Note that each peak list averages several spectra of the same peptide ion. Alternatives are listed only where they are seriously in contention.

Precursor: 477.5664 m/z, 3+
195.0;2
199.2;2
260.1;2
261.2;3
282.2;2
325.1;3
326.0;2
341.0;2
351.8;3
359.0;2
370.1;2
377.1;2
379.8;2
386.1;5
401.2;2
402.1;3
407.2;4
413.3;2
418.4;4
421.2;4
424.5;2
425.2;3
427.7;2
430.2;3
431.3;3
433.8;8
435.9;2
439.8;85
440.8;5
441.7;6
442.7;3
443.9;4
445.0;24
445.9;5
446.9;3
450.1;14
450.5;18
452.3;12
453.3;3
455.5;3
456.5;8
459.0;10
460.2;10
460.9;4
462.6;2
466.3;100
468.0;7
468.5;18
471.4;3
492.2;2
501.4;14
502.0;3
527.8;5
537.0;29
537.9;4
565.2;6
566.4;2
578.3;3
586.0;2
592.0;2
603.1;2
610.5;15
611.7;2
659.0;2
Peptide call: NPM[Oxidation]APTTHLNYR
Match confidence: very high
Alternatives: none in contention
Modified residues: oxidation on M3
Elemental formula: C61H95N19O19S
Share of listed intensity explained: 31%
Taxon: Schizosaccharomyces pombe
Stretches of unproven order: P5-L9, N10-R12
Peak annotations:
430.2: b4
439.8: y11+++
452.3: y3
453.3: y3 iso1
501.4: y8++
537.0: y9++
610.5: y10++

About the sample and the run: In terms of species, the sample is from Schizosaccharomyces pombe. The data were collected using CID fragmentation. Fragment tolerance: 0.5 m/z.